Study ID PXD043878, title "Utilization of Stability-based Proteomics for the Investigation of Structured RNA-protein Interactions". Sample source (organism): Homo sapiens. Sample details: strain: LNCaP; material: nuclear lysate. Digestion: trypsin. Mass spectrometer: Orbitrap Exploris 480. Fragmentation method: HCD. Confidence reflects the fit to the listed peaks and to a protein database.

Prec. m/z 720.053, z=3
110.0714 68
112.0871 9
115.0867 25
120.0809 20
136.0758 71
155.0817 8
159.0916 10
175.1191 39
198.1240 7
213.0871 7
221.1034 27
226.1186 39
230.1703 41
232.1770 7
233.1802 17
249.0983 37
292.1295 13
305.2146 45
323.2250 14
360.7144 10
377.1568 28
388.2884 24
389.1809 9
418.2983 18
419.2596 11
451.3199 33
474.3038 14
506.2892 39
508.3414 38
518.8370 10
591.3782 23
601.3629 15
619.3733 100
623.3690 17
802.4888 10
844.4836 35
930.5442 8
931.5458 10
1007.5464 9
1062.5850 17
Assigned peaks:
451.3199	y1
508.3414	y2
623.3690	y3
360.7144	y4^2
419.2596	b1
506.2892	b2
619.3733	b3
844.4836	b5
1007.5464	b6
601.3629	b3-H2O
591.3782	a3
198.1240	int PQ-CO
213.0871	int PD
226.1186	int PQ
292.1295	int QY
389.1809	int PQY
136.0758	Imm-Y
305.2146	whole tag
Top hit: (tmtpro)-NSLPQYQATMPDGK(tmtpro)
Reliability: 99%
Theoretical neutral mass: 2157.1385 Da | Bond coverage: 9 of 13 | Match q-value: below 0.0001 | Source protein: Zinc finger MYM-type protein 2 (ZMYM2, Q9UBW7) | Residues: 590-603 | Precursor neutral mass: 2157.137 Da | Order not fixed by the main ion series: P4-Q5, Q7-M10